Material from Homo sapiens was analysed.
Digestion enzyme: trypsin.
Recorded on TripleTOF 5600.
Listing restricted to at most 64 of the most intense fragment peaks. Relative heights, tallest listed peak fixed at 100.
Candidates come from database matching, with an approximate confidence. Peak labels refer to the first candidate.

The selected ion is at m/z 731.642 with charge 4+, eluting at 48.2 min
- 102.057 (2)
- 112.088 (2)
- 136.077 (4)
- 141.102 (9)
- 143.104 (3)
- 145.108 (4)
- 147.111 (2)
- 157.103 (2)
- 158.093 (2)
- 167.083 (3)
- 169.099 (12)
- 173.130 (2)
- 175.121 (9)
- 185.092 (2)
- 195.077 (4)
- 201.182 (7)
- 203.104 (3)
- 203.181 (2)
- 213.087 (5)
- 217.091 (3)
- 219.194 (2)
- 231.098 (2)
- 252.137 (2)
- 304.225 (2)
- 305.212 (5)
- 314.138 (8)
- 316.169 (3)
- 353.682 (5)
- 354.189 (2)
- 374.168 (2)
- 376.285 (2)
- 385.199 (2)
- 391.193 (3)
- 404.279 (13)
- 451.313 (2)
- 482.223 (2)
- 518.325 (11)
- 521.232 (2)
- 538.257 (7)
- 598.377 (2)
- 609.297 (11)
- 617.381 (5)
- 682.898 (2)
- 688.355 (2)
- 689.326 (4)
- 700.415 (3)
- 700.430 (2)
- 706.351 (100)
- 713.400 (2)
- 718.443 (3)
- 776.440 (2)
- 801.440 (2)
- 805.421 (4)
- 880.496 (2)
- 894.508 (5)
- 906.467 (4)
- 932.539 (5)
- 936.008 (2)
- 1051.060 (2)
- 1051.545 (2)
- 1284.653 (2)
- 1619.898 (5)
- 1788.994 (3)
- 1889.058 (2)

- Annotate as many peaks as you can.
  175.12: y1 +R, 391.19: y3 +SE, 538.26: y4 +F, 609.30: y5 +A, 706.35: y6 +P, 353.68: y6²⁺, 805.42: y7 +V, 906.47: y8 +T, 404.28: b1 +(+304.21)-V, 518.33: b2 +N, 617.38: b3 +V, 718.44: b4 +T, 932.54: b6 +VD, 682.90: b9²⁺ +YIR, 1619.90: b12 +PAS, 894.51: b14²⁺ +PA, 1889.06: b15 +T, 158.09: y1-NH3, 374.17: y3-NH3, 521.23: y4-NH3, 689.33: y6-NH3, 700.43: b4-H2O, 801.44: b12-H2O²⁺, 936.01: b15-H2O²⁺, 1051.06: b17-H2O²⁺, 1051.55: b17-NH3²⁺, 376.29: a1, 167.08: SP-H2O internal, 185.09: SP internal, 203.10: TE-CO internal, 213.09: TE-H2O internal, 231.10: TE internal, 112.09: immonium R-NH3, 136.08: immonium Y, 305.21: whole tag

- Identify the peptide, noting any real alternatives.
  #1 (+304.21)-VNVTVDYIRPASPATETVPAFSER [almost certain, 99%]

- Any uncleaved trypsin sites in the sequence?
  No, none.

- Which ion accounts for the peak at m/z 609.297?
  Peak m/z 609.297 -> y5: the last 5 residues (AFSER), charge 1+.

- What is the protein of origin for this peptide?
  Staphylococcal nuclease domain-containing protein 1 (SND1, Q7KZF4), residues 415 to 438.

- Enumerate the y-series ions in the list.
  y1, y3, y4, y5, y6, y7 and y8.